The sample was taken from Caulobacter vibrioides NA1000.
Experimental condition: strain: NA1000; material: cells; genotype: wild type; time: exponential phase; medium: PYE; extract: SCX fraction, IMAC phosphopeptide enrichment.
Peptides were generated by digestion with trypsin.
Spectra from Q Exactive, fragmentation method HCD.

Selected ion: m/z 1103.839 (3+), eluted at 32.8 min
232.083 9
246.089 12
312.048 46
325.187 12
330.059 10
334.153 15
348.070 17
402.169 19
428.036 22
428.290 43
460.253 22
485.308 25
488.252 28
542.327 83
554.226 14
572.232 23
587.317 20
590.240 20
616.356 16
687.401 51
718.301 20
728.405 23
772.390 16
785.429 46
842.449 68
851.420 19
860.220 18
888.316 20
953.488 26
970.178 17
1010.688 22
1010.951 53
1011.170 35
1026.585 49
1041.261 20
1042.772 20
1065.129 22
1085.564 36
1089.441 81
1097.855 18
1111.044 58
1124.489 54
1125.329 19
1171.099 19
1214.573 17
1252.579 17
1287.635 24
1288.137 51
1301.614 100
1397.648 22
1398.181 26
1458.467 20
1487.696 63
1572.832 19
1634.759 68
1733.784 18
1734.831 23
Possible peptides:
#1 MNSWAQGEGQPGLGYVFWSEDQGGWGGPIAK, probability 90%
Molecular formula: C150H209N39O45S; Monoisotopic mass: 3308.4985 Da; Share of listed intensity explained: 50%; Bonds covered: 14 of 30; Protein match: Aspartate--tRNA(Asp/Asn) ligase (aspS, Q9A734); Organism: Caulobacter vibrioides; Measured neutral mass: 3308.495 Da; Residues the ladder does not order: M1-N2, S3-A5, G7-Q10, P11-V16, E20-Q22, P28-K31
Marked peaks: b2 at 246.089; int(PGLG) at 325.187; int(FW) at 334.153; y4 at 428.290; y5 at 485.308; int(PGLGY) at 488.252; y6 at 542.327; b5-H2O at 572.232; int(PGLGYV) at 587.317; b5 at 590.240; b6 at 718.301; y7 at 728.405; y8 at 785.429; y9 at 842.449; y10-NH3 at 953.488; b10 at 1089.441; p-H2O 3+ at 1097.855; y21 2+ at 1111.044; y12 at 1214.573; y13 at 1301.614; y14 at 1487.696; y15 at 1634.759